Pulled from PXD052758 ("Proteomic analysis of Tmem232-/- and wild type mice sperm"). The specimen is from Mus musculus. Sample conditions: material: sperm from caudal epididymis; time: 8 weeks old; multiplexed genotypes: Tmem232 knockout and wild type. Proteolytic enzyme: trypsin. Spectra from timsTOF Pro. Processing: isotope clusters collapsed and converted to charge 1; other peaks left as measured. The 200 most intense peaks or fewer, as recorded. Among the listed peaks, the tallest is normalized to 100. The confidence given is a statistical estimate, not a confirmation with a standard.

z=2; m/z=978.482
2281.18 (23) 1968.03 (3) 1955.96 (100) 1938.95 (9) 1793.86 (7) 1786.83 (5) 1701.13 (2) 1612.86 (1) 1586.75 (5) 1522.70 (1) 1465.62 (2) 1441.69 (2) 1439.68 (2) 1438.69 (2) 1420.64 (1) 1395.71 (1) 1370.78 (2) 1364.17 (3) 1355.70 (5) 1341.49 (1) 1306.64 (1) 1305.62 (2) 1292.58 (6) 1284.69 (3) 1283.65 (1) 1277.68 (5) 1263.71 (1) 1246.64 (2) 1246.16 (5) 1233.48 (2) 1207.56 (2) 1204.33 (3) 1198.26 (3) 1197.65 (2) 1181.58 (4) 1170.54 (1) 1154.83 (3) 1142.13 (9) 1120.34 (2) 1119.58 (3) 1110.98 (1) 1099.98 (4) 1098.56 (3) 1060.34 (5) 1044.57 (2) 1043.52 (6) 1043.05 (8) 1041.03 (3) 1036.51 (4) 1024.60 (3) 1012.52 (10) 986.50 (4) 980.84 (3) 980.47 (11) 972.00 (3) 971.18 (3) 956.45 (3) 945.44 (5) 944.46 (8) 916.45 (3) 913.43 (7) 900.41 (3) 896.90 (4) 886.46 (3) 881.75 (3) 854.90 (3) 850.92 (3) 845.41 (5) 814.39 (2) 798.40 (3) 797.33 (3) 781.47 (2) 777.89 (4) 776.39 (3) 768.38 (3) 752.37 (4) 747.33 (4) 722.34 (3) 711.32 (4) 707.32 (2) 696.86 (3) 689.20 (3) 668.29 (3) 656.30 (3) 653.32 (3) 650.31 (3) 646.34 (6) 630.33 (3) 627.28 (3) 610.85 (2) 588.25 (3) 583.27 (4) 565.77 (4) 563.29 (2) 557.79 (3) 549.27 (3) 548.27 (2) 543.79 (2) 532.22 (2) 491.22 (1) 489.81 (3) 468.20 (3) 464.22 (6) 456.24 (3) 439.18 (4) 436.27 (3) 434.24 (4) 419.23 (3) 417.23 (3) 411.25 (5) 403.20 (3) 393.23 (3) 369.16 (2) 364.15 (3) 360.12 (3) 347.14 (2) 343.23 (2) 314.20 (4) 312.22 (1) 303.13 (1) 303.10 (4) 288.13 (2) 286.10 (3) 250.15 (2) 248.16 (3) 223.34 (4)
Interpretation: GISLFEEHVFFTDWTK, weak
Precursor neutral mass: 1954.949 Da
Peak labels:
ion	m/z
y2	248.16
y3	434.24
y4	549.27
y5	650.31
y7	944.46
y8	1043.52
y11	1438.69
b7	776.39
b8	913.43
b9	1012.52
b13	1522.70
b14^2+	854.90
y10-17	1292.58
y11-18	1420.64
y11-17^2+	711.32
parent	1955.96
y11 iso1	1439.68